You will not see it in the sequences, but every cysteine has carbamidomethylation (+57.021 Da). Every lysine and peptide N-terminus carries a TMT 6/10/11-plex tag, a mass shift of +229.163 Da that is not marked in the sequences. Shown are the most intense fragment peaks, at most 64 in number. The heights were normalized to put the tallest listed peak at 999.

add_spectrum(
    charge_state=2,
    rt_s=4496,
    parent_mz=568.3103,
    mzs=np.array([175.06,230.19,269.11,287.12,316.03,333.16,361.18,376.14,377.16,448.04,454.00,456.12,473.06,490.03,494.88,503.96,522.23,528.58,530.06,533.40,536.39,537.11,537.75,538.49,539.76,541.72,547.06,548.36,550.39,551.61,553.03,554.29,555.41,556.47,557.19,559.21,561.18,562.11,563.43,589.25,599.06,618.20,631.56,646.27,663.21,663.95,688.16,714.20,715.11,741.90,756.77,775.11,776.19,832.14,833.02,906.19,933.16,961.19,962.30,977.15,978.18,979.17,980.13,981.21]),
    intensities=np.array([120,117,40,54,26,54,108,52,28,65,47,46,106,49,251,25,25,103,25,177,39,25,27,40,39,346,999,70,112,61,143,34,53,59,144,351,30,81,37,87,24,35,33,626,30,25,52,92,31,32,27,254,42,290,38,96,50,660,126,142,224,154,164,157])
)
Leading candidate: MSVVWER
Chance of being right: 99%
Calculated monoisotopic mass: 1134.6059 Da
Precursor mass error: +0.2 ppm
Intensity explained: 52%
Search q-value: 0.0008
Source protein: Dihydropyrimidinase-related protein 5 (Dpysl5, Q9EQF6)
Location: 355-361
Measured neutral mass: 1134.606 Da
Residues the ladder does not order: none
Assigned peaks: 175.06 -> y1 | 490.03 -> y3 | 589.25 -> y4 | 688.16 -> y5 | 775.11 -> y6 | 361.18 -> b1 | 448.04 -> b2 | 547.06 -> b3 | 646.27 -> b4 | 832.14 -> b5 | 961.19 -> b6 | 473.06 -> y3-NH3 | 618.20 -> a4 | 559.21 -> prec-H2O^2 | 776.19 -> y6 isotope | 833.02 -> b5 isotope | 962.30 -> b6 isotope

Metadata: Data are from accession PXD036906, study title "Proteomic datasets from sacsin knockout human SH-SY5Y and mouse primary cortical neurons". The sample was prepared from Mus musculus. The proteins had been digested by trypsin. Fragmentation used: CID. Low-resolution MS/MS; allow 0.5 m/z on fragment masses.